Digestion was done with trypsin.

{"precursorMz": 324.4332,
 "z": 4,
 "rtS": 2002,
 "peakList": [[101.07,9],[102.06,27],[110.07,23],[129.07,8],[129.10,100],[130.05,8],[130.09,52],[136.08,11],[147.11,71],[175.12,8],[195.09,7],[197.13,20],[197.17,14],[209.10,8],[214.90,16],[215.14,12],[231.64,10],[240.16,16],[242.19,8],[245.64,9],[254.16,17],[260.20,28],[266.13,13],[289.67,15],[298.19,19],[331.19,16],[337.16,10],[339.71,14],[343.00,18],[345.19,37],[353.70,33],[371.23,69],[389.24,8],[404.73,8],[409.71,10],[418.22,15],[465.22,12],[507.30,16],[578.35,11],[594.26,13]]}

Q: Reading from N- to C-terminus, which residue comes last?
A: Lysine (K).

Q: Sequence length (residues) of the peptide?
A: The peptide has 12 residues.

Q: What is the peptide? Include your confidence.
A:
- KIAGHAQEAEIK (prob. 0.99)

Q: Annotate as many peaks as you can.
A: [(101.07, "imm(Q)"), (102.06, "imm(E)"), (110.07, "imm(H)"), (129.07, "AG internal"), (129.10, "y1-H2O"), (130.09, "y1-NH3"), (147.11, "y1"), (195.09, "GH internal"), (209.10, "HA internal"), (242.19, "b2"), (245.64, "b5-NH3(2+)"), (254.16, "b5(2+)"), (260.20, "y2"), (266.13, "AGH internal"), (289.67, "b6(2+)"), (337.16, "HAQ internal"), (345.19, "b7-NH3(2+)"), (353.70, "b7(2+)"), (371.23, "y3-H2O"), (389.24, "y3"), (409.71, "b8-NH3(2+)"), (418.22, "b8(2+)"), (507.30, "b5"), (578.35, "b6")]